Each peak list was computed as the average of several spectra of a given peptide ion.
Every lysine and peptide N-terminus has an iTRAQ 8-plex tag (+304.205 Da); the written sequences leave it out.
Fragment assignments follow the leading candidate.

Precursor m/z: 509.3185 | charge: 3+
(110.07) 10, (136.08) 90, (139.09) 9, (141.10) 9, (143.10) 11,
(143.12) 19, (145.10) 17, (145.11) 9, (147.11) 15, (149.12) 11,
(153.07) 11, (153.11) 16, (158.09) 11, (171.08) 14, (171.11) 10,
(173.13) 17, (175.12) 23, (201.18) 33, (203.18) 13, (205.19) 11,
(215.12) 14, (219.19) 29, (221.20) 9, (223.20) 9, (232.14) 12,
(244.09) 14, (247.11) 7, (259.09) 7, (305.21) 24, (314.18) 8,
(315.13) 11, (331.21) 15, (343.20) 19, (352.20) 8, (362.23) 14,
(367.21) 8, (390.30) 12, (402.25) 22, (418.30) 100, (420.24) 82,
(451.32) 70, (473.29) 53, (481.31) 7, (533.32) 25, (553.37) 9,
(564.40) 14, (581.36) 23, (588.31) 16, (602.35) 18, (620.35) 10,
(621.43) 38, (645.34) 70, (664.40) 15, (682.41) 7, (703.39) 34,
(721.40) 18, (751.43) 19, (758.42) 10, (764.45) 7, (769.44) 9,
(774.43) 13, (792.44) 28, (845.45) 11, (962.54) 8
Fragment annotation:
m/z 451.32: y1
m/z 564.40: y2
m/z 621.43: y3
m/z 420.24: b1
m/z 533.32: b2
m/z 620.35: b3
m/z 721.40: b4
m/z 792.44: b5
m/z 962.54: b7
m/z 602.35: b3-H2O
m/z 703.39: b4-H2O
m/z 774.43: b5-H2O
m/z 764.45: a5
m/z 343.20: int(TALG)
m/z 305.21: intact tag
Peptide call: DISTALGLK
Posterior probability: 99%
Other possibilities: none
Modified residues: only the fixed ones; Chemical formula: C54[13C]14H120N16[15N]2O20; Calculated mass: 1524.9337 Da; Share of listed intensity explained: 31%; Bonds covered: 8 of 8; Protein: HTH-type transcriptional repressor AllR (allR, P0ACN4); Order taken from the database: none

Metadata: Taxon: Escherichia coli. Dissociation method: HCD.